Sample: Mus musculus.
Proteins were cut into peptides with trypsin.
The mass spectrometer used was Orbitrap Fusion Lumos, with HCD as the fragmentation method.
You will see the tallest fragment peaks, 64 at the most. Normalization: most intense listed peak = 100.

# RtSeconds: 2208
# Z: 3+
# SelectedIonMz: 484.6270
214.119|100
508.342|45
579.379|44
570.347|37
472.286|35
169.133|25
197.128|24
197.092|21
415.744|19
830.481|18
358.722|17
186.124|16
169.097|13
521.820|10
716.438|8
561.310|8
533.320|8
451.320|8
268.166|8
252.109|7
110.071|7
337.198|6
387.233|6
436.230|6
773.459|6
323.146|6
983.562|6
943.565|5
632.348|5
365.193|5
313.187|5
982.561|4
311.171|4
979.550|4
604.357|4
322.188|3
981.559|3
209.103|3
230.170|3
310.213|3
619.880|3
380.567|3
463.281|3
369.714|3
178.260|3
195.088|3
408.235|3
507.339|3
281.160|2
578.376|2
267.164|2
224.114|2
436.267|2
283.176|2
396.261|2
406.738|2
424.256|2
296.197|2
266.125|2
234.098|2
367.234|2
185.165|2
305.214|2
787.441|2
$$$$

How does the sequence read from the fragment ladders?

Precursor m/z 484.6270, charge 3+, neutral mass 1450.859 Da.

y series, C-terminal end first, starting from the mass of water plus a proton (19.018):
y1 451.320: +432.302 = K(+304.21)
y2 508.342: +57.022 = G
y3 579.379: +71.037 = A
y4 716.438: +137.059 = H
y5 773.459: +57.021 = G
y6 830.481: +57.022 = G
y7 943.565: +113.084 = L/I
Last y ion to MH+: 508.30 = a gap, left open

b ladder, read from the N-terminal end, beginning with a proton (1.007):
b2 214.119: +213.112 = a gap consistent with G + R, or N + V
b3 313.187: +99.068 = V

Between the cleavages of b 313.187 and y 943.565, by the precursor mass: 196.12 = a gap consistent with P + V

Sequence with mass gaps: {213.112}V{196.12}LGGHAGK[TMTpro]. Read L as L or I.

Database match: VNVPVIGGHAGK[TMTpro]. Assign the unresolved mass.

213.112 = VN (calculated 213.111)
196.12 = PV (calculated 196.121)
The peptide's calculated mass is 1450.858 Da.

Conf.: 0.99
Marked peaks:
451.320,y1
508.342,y2
579.379,y3
716.438,y4
358.722,y4++
773.459,y5
387.233,y5++
830.481,y6
415.744,y6++
943.565,y7
472.286,y7++
521.820,y8++
570.347,y9++
380.567,y9+++
619.880,y10++
214.119,b2
313.187,b3
197.092,b2-NH3
186.124,a2
169.133,VP-CO internal
195.088,GH internal
197.128,VP internal
209.103,HA internal
252.109,GGH internal
266.125,GHA internal
296.197,VPV internal
310.213,PVI internal
311.171,NVP internal
323.146,GGHA internal
365.193,IGGH internal
367.234,PVIG internal
424.256,PVIGG internal
110.071,imm(H)
305.214,tag ion